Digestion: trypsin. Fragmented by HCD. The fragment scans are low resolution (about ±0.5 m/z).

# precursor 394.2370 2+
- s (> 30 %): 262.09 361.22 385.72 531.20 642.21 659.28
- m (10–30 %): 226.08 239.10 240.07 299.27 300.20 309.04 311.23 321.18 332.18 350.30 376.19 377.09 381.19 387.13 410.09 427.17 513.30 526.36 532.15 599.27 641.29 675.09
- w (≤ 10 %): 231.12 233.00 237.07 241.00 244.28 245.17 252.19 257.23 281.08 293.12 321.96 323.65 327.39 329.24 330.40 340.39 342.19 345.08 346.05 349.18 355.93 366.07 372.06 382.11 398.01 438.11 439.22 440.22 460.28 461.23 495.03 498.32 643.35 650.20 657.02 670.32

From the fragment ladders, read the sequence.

Since the precursor at m/z 394.2370 has charge 2+, its neutral mass is 786.459 Da.

y ions in order from the C-terminus, measured from water plus a proton (19.018):
y2 262.09: +243.07 = a gap consistent with D + K/Q, or E + N, or G + W, or R + S
y3 361.22: +99.13 = V
y4 460.28: +99.06 = V
y5 531.20: +70.92 = A
y6 659.28: +128.08 = K/Q
Spacing between the final y ion and MH+: 128.19 = K/Q

b ions, from the N-terminus, starting at a proton (1.007):
b ion 427.17: +426.16 = a gap (residues unknown)
b ion 526.36: +99.19 = V
b ion 641.29: +114.93 = D
Remaining mass between the last b ion and MH+ - H2O: 128.17 = K/Q

So the match is KQAVVDK, and its mass works out to 786.460 Da. Caveat: nothing in these steps tells K from Q.

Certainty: 99%
Fragment ions:
531.20 y5
659.28 y6
361.22 y3
262.09 y2
641.29 b6
240.07 b2-NH3
239.10 b2-H2O
427.17 b4
532.15 y5 isotope
526.36 b5
460.28 y4
498.32 a5